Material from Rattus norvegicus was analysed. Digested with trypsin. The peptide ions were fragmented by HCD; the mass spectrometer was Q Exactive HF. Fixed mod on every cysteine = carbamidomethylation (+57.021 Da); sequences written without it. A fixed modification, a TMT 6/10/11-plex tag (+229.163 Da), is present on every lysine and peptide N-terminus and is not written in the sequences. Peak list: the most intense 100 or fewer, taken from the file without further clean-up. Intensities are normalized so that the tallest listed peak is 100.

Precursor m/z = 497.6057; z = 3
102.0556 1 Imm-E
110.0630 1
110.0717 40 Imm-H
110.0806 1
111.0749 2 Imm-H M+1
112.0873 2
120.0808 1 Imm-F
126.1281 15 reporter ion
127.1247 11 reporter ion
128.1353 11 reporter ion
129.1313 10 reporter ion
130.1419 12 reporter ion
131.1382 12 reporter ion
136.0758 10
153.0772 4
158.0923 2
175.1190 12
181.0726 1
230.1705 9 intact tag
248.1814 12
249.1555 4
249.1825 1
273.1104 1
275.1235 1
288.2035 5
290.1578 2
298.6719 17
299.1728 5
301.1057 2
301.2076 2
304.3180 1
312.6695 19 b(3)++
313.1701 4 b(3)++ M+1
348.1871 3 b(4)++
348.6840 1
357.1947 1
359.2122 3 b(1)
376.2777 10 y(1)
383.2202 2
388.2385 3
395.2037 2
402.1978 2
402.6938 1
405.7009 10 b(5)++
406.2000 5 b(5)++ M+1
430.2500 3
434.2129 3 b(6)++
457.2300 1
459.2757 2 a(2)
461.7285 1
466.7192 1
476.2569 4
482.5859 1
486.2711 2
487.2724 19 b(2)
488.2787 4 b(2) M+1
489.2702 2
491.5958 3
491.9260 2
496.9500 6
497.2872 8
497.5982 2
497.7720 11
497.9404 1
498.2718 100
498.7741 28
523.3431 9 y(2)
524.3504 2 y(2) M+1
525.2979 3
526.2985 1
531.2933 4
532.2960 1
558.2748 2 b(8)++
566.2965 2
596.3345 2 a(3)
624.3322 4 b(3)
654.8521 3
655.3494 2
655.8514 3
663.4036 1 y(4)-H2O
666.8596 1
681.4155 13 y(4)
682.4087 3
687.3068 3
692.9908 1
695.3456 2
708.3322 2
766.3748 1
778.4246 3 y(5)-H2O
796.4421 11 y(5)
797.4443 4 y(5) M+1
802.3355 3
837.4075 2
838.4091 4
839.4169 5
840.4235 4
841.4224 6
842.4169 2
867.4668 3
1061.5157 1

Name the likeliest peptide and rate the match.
{"EQHAN(+0.98)GTFK": 0.99}

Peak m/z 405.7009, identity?
m/z 405.7009: b(5)++, the first 5 residues (EQHAN), charge 2+.